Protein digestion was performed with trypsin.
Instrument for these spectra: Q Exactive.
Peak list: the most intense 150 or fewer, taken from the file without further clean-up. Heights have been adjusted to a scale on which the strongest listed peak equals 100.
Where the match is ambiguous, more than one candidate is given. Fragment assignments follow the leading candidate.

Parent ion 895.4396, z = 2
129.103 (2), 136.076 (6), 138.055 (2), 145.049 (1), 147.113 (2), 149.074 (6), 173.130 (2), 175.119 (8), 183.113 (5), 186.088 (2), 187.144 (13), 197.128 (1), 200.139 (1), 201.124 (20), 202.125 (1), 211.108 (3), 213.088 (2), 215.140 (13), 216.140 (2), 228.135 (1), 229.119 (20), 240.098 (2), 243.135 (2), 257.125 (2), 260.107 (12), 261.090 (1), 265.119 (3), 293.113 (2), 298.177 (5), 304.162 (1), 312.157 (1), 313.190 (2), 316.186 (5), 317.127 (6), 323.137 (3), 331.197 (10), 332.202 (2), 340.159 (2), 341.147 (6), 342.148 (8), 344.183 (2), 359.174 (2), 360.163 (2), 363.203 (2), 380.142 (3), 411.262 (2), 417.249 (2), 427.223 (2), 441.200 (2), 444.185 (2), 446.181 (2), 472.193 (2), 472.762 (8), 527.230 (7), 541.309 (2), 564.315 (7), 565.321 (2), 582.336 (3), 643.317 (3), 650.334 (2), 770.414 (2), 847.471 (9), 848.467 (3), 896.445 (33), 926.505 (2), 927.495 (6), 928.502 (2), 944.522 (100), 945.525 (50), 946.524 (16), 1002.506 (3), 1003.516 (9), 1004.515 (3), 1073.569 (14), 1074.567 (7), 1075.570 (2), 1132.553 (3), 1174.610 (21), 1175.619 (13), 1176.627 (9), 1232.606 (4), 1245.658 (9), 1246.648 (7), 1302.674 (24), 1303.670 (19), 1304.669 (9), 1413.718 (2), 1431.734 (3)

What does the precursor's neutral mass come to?
1788.865 Da; that is (m/z − 1.00728) times 2.

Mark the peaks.
175.119 y1 | 186.088 internal QG | 201.124 a2 | 202.125 a2+i | 211.108 b2-H2O | 215.140 internal LE-CO | 229.119 b2 | 243.135 internal LE | 257.125 internal QGA | 260.107 internal MQ | 304.162 y2 | 317.127 internal MQG | 342.148 b3-H2O | 359.174 internal VMQ | 360.163 b3 | 417.249 y3 | 472.762 y8²⁺ | 527.230 b5-H2O | 564.315 y4 | 565.321 y4+i | 643.317 y12-NH3²⁺ | 847.471 y7 | 848.467 y7+i | 926.505 y8-H2O | 927.495 y8-NH3 | 928.502 y8-NH3+i | 944.522 y8 | 945.525 y8+i | 946.524 y8+2i | 1073.569 y9 | 1074.567 y9+i | 1075.570 y9+2i | 1174.610 y10 | 1175.619 y10+i | 1176.627 y10+2i | 1245.658 y11 | 1302.674 y12 | 1303.670 y12+i | 1304.669 y12+2i | 1413.718 y13-NH3

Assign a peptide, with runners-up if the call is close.
EVMQGATEPPSVFLER (prob. 0.90)

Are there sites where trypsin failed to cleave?
No, none.

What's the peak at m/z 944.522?
The m/z 944.522 peak is y8, meaning the last 8 residues (PPSVFLER), charge 1+.